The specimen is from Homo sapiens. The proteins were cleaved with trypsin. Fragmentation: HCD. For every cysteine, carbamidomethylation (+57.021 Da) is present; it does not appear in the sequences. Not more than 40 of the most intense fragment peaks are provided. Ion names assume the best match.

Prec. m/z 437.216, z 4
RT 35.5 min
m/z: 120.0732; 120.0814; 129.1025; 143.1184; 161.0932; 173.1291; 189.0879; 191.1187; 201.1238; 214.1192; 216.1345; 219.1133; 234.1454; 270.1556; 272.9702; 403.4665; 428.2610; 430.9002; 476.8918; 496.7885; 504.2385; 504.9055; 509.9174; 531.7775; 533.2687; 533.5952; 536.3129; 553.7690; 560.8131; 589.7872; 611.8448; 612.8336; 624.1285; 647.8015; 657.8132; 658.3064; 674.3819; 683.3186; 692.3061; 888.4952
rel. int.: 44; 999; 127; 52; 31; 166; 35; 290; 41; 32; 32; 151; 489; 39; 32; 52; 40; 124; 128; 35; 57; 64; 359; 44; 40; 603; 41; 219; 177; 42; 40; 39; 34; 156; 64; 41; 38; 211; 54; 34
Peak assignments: 120.0814 imm F | 129.1025 y1-18 | 191.1187 a2 | 214.1192 internal-VN | 216.1345 y2-18 | 219.1133 b2 | 234.1454 y2 | 476.8918 y12^3 | 504.9055 b13^3 | 509.9174 y13^3 | 533.5952 y14^3 | 657.8132 y11^2 | 692.3061 y6
Peptide call: FAVNHDEKLDLN(deam)DSK
How sure: near certain, 98%
Other possibilities: none close
Matched intensity: 64%
Organism: Homo sapiens
Precursor neutral mass: 1744.835 Da